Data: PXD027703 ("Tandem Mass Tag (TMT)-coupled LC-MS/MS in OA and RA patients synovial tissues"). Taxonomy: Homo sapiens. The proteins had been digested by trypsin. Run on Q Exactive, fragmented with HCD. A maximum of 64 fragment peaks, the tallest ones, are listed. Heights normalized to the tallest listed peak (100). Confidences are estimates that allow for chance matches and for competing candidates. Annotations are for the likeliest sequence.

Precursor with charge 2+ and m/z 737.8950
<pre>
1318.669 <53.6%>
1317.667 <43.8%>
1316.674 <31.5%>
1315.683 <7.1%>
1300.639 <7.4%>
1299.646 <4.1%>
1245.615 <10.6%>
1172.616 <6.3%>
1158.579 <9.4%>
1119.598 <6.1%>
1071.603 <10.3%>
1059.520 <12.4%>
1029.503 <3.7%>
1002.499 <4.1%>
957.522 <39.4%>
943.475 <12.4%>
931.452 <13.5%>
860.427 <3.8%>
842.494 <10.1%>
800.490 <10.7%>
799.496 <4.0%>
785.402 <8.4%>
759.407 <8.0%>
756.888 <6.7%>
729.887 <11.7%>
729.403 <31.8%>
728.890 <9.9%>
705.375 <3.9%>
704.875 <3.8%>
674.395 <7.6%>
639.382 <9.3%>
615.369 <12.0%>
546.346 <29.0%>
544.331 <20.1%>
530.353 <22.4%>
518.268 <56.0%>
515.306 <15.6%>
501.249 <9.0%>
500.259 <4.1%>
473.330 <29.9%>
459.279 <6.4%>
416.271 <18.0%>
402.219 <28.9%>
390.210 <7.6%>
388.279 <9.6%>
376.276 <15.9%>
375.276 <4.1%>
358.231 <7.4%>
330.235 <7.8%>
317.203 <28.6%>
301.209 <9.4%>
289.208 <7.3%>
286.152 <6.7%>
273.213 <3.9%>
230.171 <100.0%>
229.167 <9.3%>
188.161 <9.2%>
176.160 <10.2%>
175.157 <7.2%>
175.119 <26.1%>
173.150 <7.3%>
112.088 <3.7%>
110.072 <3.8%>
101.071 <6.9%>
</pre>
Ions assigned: 175.12: y1+ | 390.21: y3+ | 518.27: y4+ | 860.43: y7+ | 931.45: y8+ | 1059.52: y9+ | 1158.58: y10+ | 317.20: b1+ | 416.27: b2+ | 544.33: b3+ | 615.37: b4+ | 842.49: b6+ | 957.52: b7+ | 1172.62: b9+ | 286.15: y2-NH3+ | 500.26: y4-H2O+ | 289.21: a1+ | 388.28: a2+ | 728.89: parent-H2O++ | 101.07: imm. Q | 112.09: imm. R-NH3 | 230.17: tag ion
First choice: [TMT6plex]-SVQANLDQSQR
Certainty: 0.99
Formula: C57[13C]4H104N19[15N]O22
Error: +1.1 ppm
Matched intensity: 43%
Cleavages seen: 9 of 10
From protein: Inverted formin-2 (INF2, Q27J81)
Protein's organism: Homo sapiens
Residues the ladder does not order: N5-L6